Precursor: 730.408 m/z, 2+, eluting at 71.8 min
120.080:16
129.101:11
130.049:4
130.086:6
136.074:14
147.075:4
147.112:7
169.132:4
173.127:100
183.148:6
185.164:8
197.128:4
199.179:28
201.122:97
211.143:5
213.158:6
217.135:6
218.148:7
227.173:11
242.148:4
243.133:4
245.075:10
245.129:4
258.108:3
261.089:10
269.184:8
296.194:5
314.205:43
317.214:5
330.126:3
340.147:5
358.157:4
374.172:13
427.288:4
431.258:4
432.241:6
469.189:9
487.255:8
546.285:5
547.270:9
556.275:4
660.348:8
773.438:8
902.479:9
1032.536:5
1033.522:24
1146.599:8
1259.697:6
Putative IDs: none found

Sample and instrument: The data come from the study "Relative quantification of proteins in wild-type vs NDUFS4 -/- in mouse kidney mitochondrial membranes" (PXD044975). The sample originates from Mus musculus. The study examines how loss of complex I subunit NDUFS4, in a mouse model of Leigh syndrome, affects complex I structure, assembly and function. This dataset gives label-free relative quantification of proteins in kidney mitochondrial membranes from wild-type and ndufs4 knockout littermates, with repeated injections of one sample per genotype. Conditions of this sample: material: kidney mitochondrial membranes; genotype: Ndufs4 knockout (-/-); health: Leigh syndrome model; time: age 4-5 weeks. The digest was prepared with trypsin. Instrument: Q Exactive HF (fragmentation by HCD).